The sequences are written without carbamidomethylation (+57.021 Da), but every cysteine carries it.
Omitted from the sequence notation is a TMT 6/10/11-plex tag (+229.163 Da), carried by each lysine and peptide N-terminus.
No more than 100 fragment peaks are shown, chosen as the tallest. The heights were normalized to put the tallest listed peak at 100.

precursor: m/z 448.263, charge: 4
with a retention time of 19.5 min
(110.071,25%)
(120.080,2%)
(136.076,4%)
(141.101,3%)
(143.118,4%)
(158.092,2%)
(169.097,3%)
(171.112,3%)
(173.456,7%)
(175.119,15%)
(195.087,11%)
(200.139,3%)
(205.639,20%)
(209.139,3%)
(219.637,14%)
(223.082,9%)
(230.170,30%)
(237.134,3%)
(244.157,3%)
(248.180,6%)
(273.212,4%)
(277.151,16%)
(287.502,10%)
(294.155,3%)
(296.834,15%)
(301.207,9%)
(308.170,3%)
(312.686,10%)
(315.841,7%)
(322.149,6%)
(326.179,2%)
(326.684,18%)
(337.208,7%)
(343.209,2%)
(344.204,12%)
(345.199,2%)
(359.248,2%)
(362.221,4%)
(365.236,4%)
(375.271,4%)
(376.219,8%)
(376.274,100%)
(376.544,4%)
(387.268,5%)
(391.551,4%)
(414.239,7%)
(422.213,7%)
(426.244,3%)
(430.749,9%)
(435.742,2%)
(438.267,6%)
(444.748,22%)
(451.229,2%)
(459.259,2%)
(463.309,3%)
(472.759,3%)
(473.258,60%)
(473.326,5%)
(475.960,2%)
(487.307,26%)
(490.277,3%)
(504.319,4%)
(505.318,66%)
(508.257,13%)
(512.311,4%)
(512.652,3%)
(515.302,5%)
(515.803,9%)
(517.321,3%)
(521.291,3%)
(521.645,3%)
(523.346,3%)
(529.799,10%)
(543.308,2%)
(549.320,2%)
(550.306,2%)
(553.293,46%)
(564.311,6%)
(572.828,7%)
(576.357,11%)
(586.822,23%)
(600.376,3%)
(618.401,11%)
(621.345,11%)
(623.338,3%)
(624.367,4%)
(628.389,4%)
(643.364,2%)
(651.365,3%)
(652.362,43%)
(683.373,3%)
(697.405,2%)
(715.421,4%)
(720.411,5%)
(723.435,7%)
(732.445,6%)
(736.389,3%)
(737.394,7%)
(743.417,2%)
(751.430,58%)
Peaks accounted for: 376.27 [y1 +K] | 505.32 [y2 +E] | 618.40 [y3 +L] | 732.45 [y4 +N] | 301.21 [b1 +A] | 438.27 [b2 +H] | 219.64 [b2^2] | 553.29 [b3 +D] | 277.15 [b3^2] | 652.36 [b4 +V] | 326.68 [b4^2] | 751.43 [b5 +V] | 376.22 [b5^2] | 444.75 [b6^2 +H] | 296.83 [b6^3] | 473.26 [b7^2 +G] | 315.84 [b7^3] | 529.80 [b8^2 +L] | 586.82 [b9^2 +N] | 391.55 [b9^3] | 643.36 [b10^2 +L] | 359.25 [y1-NH3] | 487.31 [y2-H2O] | 244.16 [y2-H2O^2] | 715.42 [y4-NH3] | 435.74 [b6-H2O^2] | 273.21 [a1] | 624.37 [a4] | 723.44 [a5] | 143.12 [GL-CO internal] | 171.11 [GL internal] | 195.09 [HG internal] | 209.14 [VH-CO internal] | 237.13 [VH internal] | 294.16 [VHG internal] | 308.17 [HGL internal] | 422.21 [HGLN internal] | 451.23 [HDVV internal] | 110.07 [imm H] | 230.17 [whole tag]
Peptide matches:
* AHDVVHGLNLEK, 0.99
Modified residues: only the fixed ones
Formula: C74[13C]8H134N20[15N]2O22
Calculated monoisotopic mass: 1789.0252 Da
Matched intensity: 69%
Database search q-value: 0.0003
Neutral mass: 1789.023 Da

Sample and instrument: The sample was taken from Arabidopsis thaliana. The sample: material: seedling. The peptides come from proteins digested with trypsin. Recorded with HCD fragmentation (instrument: Q Exactive).